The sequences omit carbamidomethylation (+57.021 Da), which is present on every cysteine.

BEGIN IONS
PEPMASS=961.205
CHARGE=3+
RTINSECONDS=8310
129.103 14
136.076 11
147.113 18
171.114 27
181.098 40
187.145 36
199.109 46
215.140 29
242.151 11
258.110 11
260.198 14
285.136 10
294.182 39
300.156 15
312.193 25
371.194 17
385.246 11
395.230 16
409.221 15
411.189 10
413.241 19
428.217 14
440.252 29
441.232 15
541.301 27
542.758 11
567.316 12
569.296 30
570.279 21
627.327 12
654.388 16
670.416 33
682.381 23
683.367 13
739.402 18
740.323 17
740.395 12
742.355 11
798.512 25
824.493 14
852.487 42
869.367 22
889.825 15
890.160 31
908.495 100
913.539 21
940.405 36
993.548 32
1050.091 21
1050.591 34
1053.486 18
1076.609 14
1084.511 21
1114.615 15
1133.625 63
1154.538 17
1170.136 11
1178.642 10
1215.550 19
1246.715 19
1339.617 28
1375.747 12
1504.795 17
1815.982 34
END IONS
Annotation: y1-H2O at 129.10, imm Y at 136.08, y1 at 147.11, int LG at 171.11, int TP-H2O at 181.10, a2 at 187.15, int TP at 199.11, b2 at 215.14, int LQ at 242.15, int QE at 258.11, y2 at 260.20, b3-H2O at 294.18, int TPT at 300.16, b3 at 312.19, int LQE at 371.19, a4 at 385.25, b4-H2O at 395.23, b4 at 413.24, int QELG at 428.22, int PTLQ at 440.25, y10++ at 567.32, int PTLQE at 569.30, int PTIEE at 570.28, b6 at 654.39, y6 at 670.42, int PTLQEL at 682.38, int PTIEEL at 683.37, y7 at 798.51, y24+++ at 889.83, y24+++ M+1 at 890.16, y16++ at 908.50, y8 at 913.54, y18++ at 993.55, y19++ at 1050.09, y19++ M+1 at 1050.59, y9 at 1076.61, y20++ at 1114.62, y10 at 1133.63, y21-NH3++ at 1170.14, y21++ at 1178.64, y11 at 1246.72, y12 at 1375.75, y13 at 1504.80, y16 at 1815.98
Best match: ITPTLQELGIPTIEELGYDKPELALK
Confidence: 0.99
Formula: C132H217N29O42
Monoisotopic mass: 2880.5736 Da
Intensity explained: 74%
Cleavages seen: 18 of 25
Source protein: Cytochrome c oxidase subunit 5A, mitochondrial (COX5A, Q94514)
Residues: 119-144
Organism: Drosophila melanogaster
Neutral mass: 2880.593 Da
Order not fixed by the main ion series: I1-T2, G9-I10, P11-I13, P21-A24

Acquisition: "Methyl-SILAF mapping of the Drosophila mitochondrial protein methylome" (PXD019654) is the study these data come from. Origin (species): Drosophila melanogaster. The digest was prepared with trypsin. Spectra were acquired by HCD fragmentation.